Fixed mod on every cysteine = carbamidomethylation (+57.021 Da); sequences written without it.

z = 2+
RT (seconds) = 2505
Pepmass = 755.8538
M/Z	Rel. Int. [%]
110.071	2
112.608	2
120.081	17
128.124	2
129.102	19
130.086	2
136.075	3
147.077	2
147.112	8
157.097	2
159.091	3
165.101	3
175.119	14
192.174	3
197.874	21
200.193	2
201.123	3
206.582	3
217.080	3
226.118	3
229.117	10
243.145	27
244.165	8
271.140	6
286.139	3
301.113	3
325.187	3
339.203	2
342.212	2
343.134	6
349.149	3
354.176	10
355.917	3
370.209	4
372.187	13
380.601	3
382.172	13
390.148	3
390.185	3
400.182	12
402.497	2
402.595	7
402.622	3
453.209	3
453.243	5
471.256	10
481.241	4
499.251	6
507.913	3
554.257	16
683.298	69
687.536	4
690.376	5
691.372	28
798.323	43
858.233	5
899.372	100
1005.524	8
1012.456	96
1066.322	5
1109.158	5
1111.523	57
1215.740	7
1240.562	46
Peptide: GGGVEVITN(+0.98)EYSER
Est. probability: 99%
Modified residues: deamidation on N9
Precursor neutral mass: 1509.693 Da
Order not shown by the fragments: G1-V4, Y11-E13
Ions assigned: 129.102: internal GV-CO; 136.075: immonium Y; 157.097: internal GV; 175.119: y1; 201.123: internal VE-CO; 217.080: internal TN(+0.98); 229.117: internal VE; 243.145: a4; 271.140: b4; 286.139: internal GVE; 372.187: a5; 382.172: b5-H2O; 400.182: b5; 471.256: a6; 481.241: b6-H2O; 499.251: b6; 554.257: y4; 683.298: y5; 798.323: y6; 899.372: y7; 1012.456: y8; 1111.523: y9; 1240.562: y10

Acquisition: This one is from Schistosoma mansoni. The sample: material: esophageal fragment of adult worm; time: adult, 45 days after mouse infection. The protease here was trypsin. The spectra were recorded on Q Exactive HF.